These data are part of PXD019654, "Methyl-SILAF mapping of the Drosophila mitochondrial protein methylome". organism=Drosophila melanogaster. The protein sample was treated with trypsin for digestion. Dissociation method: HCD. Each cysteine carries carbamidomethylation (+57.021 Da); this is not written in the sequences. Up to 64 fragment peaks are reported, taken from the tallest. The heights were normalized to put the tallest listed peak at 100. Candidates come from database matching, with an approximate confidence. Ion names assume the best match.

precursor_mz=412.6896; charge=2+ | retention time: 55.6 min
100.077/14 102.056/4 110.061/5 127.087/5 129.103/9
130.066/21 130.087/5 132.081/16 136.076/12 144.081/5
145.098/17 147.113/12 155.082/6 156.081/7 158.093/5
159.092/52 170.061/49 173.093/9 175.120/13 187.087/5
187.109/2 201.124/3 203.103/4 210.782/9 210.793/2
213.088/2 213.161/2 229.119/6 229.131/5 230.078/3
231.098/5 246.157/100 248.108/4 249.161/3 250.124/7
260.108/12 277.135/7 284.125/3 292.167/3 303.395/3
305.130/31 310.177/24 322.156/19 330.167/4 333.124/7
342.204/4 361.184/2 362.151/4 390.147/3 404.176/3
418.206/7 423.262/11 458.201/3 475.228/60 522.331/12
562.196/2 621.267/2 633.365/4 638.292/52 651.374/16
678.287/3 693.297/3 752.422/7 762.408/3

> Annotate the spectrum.
175.120 is y1 +R, 246.157 is y2 +A, 361.184 is y3 +D, 418.206 is y4 +G, 475.228 is y5 +G, 638.292 is y6 +Y, 158.093 is y1-NH3, 229.131 is y2-NH3, 458.201 is y5-NH3, 621.267 is y6-NH3, 322.156 is a2, 404.176 is p-NH3++, 230.078 is int. GGD, 136.076 is immonium Y, 159.092 is immonium W

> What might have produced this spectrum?
WYGGDAR (prob. 0.99)

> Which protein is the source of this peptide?
AT02348p (UQCR-C2, Q9VV75), residues 242 to 248.

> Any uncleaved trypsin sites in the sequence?
Zero.

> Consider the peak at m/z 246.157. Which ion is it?
It is y2 at m/z 246.157: the last 2 residues (AR), charge 1+.